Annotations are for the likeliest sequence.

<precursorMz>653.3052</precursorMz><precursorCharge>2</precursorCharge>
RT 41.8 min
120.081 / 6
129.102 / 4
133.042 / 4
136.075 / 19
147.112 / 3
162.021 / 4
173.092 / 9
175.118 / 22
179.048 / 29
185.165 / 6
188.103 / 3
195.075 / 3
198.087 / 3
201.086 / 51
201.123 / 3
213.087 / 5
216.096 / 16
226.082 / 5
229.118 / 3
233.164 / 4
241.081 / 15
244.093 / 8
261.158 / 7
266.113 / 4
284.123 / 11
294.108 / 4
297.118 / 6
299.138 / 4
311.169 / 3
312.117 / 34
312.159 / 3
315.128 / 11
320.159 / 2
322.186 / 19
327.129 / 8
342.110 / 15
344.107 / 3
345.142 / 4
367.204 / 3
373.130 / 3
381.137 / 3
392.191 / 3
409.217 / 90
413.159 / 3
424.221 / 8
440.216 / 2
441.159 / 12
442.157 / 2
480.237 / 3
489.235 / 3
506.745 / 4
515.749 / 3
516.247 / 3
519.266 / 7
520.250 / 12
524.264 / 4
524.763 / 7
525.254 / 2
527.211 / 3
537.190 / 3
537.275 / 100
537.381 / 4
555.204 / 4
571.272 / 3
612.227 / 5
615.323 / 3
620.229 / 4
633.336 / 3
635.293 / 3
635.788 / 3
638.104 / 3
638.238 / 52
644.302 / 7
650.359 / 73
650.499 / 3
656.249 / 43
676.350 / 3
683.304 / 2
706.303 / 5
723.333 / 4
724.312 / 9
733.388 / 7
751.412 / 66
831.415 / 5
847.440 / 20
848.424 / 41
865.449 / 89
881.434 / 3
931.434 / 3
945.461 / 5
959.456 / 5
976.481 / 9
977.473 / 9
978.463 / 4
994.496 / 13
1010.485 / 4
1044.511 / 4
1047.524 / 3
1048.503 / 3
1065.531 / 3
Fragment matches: F immonium at 120.081, internal EA-CO at 173.092, y1 at 175.118, internal NT-CO at 188.103, internal NT-H2O at 198.087, internal EA at 201.086, a2 at 213.087, internal NT at 216.096, internal EN-H2O at 226.082, b2 at 241.081, internal EN at 244.093, a3 at 284.123, b3-H2O at 294.108, internal AEN-H2O at 297.118, b3 at 312.117, internal AEN at 315.128, y2 at 322.186, y6-H2O(2+) at 367.204, y3-NH3 at 392.191, y3 at 409.217, y7-H2O(2+) at 424.221, b4 at 441.159, y8-NH3(2+) at 489.235, y4-H2O at 519.266, y4-NH3 at 520.250, y9-H2O(2+) at 524.264, a5 at 527.211, b5-H2O at 537.190, y4 at 537.275, b5 at 555.204, y5-NH3 at 633.336, b6-H2O at 638.238, precursor-H2O(2+) at 644.302, y5 at 650.359, b6 at 656.249, y6-H2O at 733.388, y6 at 751.412, y7-H2O at 847.440, y7-NH3 at 848.424, y7 at 865.449, y8-H2O at 976.481, y8-NH3 at 977.473, y8 at 994.496, y9-H2O at 1047.524, y9-NH3 at 1048.503, y9 at 1065.531
Peptide matches:
  (pyro)-EEAENTLQSFR (0.75)
  something else (0.25)

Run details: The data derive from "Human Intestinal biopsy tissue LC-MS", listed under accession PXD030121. Source species: Homo sapiens. Sample details: material: colon biopsy tissue; clinical group: severe ulcerative colitis; treatment: none (no infliximab history). Proteolysis was carried out with trypsin. Mass spectrometer Orbitrap Exploris 480, fragmentation HCD.